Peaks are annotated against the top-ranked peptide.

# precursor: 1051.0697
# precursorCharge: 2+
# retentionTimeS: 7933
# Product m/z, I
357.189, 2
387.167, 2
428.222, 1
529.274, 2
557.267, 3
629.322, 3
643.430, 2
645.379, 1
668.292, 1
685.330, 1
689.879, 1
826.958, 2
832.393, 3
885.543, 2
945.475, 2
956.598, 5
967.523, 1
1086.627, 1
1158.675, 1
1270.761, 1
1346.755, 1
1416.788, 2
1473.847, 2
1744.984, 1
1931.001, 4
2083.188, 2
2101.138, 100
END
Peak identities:
m/z 643.43: y5
m/z 885.54: y7 +EL
m/z 956.60: y8 +A
m/z 1416.79: y12
m/z 1473.85: y13 +G
m/z 1744.98: y16 +AEA
m/z 1931.00: y17 +W
m/z 357.19: b3 +AVW
m/z 428.22: b4 +A
m/z 557.27: b5 +E
m/z 685.33: b7 +AG
m/z 832.39: b8 +F
m/z 945.48: b9 +L
m/z 529.27: a5
m/z 2101.14: parent
Call: AVWAEAGFLAEAELLNLRK
Estimated probability: 99%
Elemental formula: C97H153N25O27; Precursor mass error: -5.7 ppm; Intensity explained: 88%; Cleavages seen: 11 of 18; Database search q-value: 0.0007; From protein: Transketolase (TKT, P29401); Residues: 84-102; Species: Homo sapiens; Peptide ends: one end was not made by the enzyme

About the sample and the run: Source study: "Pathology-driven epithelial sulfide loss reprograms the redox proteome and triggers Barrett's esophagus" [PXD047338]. In terms of species, the sample is from Homo sapiens. Sample conditions: material: esophageal biopsy. Protein digestion was performed with trypsin. The peptides were measured on timsTOF Pro 2.